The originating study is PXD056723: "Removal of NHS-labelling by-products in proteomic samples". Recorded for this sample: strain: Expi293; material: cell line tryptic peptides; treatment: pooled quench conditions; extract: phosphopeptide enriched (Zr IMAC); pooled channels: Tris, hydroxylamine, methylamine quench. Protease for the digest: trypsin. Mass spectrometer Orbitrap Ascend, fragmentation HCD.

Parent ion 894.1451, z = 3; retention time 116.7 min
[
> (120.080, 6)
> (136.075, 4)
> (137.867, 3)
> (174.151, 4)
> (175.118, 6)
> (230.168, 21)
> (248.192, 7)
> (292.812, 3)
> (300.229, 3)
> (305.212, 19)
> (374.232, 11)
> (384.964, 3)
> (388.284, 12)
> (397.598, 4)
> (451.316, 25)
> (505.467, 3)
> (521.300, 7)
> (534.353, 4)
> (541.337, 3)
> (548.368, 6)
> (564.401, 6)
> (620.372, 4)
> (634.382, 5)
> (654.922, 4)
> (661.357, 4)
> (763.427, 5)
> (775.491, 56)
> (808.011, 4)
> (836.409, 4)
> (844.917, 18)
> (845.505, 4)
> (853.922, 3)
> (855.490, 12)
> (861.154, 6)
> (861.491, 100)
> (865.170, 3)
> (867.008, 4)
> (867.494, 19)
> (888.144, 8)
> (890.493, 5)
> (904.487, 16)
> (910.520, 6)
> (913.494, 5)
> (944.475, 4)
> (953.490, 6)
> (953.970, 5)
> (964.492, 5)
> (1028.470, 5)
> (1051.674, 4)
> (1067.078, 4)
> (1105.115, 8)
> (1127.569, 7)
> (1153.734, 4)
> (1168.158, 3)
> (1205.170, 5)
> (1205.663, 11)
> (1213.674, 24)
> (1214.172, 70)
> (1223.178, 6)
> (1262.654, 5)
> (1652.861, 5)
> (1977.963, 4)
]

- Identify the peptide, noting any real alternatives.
  [TMTpro]-S[Phospho]FLESNYFTK[TMTpro]PNLK[TMTpro]
Confidence: 99%
Close rivals: none

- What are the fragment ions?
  {"immonium F": 120.080, "immonium Y": 136.075, "cleaved tag": 305.212, "y1": 451.316, "b2-H3PO4": 521.300, "internal TK[TMTpro]": 534.353, "y2": 564.401, "b3-H3PO4": 634.382, "y6 2+": 654.922, "b4-H3PO4": 763.427, "y4": 775.491, "prec-H3PO4 3+": 861.491, "y9 2+": 867.008, "prec-H2O 3+": 888.144, "b10-H3PO4 2+": 904.487, "y10 2+": 910.520, "b10-H2O 2+": 944.475, "b10 2+": 953.490, "b6-H3PO4": 964.492, "y13 2+": 1105.115, "b7-H3PO4": 1127.569}

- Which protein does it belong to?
  Zinc finger C3H1 domain-containing protein (ZFC3H1, O60293, Homo sapiens), residues 1046 to 1059.